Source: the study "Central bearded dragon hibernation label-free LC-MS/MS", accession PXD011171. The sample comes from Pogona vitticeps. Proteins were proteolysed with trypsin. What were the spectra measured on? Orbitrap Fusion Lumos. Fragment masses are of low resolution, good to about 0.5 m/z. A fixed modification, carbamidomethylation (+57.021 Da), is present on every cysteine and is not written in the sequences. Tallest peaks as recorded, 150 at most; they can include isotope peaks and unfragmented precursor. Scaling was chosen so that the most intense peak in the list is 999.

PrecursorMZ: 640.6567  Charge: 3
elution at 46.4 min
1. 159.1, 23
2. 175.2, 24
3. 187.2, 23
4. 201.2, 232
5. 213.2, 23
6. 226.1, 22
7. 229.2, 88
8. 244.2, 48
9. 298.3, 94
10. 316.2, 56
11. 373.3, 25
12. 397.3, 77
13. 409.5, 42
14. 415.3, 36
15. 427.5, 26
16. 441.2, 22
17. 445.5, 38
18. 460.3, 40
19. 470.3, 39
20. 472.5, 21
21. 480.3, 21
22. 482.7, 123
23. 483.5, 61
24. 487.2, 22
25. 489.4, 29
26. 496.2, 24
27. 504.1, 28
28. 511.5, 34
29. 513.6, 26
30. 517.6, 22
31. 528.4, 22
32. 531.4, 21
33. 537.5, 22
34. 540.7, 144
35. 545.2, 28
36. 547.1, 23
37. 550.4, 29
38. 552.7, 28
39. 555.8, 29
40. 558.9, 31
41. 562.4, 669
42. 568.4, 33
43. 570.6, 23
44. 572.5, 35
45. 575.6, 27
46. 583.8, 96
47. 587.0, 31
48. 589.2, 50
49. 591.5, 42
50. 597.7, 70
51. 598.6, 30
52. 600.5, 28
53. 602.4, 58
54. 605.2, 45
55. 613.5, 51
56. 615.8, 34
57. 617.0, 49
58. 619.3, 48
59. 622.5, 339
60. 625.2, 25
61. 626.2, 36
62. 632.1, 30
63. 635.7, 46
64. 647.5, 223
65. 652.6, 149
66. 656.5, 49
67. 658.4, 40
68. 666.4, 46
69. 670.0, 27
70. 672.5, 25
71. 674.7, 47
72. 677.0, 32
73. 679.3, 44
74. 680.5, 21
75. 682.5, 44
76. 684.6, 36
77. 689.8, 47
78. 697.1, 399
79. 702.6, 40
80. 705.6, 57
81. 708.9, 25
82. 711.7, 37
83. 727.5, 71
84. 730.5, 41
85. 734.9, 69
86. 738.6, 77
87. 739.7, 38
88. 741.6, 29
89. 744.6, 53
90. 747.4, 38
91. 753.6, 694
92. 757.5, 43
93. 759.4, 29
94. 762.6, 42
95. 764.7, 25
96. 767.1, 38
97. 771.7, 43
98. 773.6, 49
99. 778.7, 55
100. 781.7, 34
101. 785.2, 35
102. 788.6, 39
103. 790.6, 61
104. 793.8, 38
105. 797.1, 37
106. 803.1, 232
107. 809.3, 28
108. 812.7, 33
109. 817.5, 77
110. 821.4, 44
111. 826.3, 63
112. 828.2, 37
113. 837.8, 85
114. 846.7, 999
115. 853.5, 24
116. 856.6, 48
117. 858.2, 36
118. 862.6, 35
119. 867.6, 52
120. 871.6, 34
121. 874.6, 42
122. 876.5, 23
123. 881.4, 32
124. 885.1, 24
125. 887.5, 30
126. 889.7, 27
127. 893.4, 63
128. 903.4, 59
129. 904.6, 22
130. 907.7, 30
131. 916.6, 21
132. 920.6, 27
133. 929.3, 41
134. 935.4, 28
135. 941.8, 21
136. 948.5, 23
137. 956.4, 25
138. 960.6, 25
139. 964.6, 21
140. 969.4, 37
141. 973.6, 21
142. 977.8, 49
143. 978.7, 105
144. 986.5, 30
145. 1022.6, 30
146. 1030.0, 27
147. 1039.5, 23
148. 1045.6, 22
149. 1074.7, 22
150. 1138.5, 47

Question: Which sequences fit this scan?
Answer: DISVLVVDDTHHERER (0.99)

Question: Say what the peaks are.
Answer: a2 (201.2), b2 (229.2), b3-H2O (298.3), b3 (316.2), b4 (415.3), y3 (460.3), y7 2+ (482.7), b5 (528.4), y8 2+ (540.7), y10 2+ (647.5), y11 2+ (697.1), y12 2+ (753.6), y13 2+ (803.1), y14-H2O 2+ or y14-NH3 2+ (837.8), y14 2+ (846.7)

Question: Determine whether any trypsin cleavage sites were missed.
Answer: Missed cleavages: 1; C-terminal to R14.